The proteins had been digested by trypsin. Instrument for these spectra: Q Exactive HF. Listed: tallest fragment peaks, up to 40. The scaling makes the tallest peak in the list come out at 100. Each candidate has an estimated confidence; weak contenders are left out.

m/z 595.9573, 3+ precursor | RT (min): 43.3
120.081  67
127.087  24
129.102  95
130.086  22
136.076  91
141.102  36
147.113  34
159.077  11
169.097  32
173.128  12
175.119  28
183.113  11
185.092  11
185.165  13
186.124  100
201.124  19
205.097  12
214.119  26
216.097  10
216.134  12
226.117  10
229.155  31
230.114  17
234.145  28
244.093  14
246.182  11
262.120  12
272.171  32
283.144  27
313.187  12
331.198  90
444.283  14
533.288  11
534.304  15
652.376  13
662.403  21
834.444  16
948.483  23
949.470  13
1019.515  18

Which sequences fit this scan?
NVYFNEANGDKYVPR 99%

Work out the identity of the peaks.
120.081 -> imm F | 136.076 -> imm Y | 175.119 -> y1 | 186.124 -> y3^2 | 214.119 -> b2 | 272.171 -> y2 | 534.304 -> y4 | 662.403 -> y5 | 834.444 -> y7 | 948.483 -> y8 | 1019.515 -> y9

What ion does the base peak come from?
Peak m/z 186.124 -> y3^2: the last 3 residues (VPR), charge 2+.

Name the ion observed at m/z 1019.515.
The ion y9 accounts for m/z 1019.515: the last 9 residues (ANGDKYVPR), charge 1+.

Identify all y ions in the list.
y1, y2, y3, y4, y5, y7, y8 and y9.

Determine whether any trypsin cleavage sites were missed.
missed=1; after K11.